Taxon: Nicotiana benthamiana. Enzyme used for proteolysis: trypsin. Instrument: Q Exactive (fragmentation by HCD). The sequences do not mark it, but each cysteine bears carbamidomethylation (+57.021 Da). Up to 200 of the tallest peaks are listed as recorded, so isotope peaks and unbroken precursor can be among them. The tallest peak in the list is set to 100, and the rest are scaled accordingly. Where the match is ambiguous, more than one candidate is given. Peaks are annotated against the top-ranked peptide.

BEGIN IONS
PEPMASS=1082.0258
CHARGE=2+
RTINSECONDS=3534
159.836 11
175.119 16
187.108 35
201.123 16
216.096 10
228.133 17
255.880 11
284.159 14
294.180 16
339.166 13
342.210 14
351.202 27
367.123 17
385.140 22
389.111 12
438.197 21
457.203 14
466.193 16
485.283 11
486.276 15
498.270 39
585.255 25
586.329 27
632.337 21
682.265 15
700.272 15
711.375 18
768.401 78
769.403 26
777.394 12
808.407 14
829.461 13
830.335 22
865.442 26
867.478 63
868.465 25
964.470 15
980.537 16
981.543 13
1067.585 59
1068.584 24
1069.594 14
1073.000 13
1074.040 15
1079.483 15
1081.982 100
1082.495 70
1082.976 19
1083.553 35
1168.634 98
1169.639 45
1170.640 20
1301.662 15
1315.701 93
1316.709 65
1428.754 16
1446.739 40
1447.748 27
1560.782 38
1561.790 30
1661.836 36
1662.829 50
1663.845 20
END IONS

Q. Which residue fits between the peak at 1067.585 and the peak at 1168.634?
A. Delta = 101.049; match: threonine (T) (residue mass 101.048).

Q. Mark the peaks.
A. 187.108 (int(SV)); 201.123 (int(VT)); 216.096 (int(TN)); 294.180 (y2); 351.202 (y3); 498.270 (y4); 585.255 (b6-18); 700.272 (b7-17); 711.375 (y6); 768.401 (y7); 769.403 (y7 isotope); 830.335 (b8-18); 867.478 (y8); 1067.585 (y10); 1068.584 (y10 isotope); 1069.594 (y10 2nd isotope); 1168.634 (y11); 1169.639 (y11 isotope); 1170.640 (y11 2nd isotope); 1315.701 (y12); 1316.709 (y12 isotope); 1446.739 (y13); 1447.748 (y13 isotope); 1560.782 (y14); 1561.790 (y14 isotope); 1661.836 (y15); 1662.829 (y15 isotope); 1663.845 (y15 2nd isotope)

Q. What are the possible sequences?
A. EEGSVTNMFTSIVGNVFGFK
Estimated probability: 99%
Close rivals: none in contention

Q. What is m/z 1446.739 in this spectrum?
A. You are looking at y13 at m/z 1446.739, which corresponds to the last 13 residues (MFTSIVGNVFGFK), charge 1+.

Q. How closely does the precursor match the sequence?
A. The m/z calculates to 1082.0250, so the error is +0.8 ppm.

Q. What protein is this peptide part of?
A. Ribulose bisphosphate carboxylase large chain (rbcL, Q3C1J4, Nicotiana sylvestris), residues 109 to 128 (shared; other genes: 1).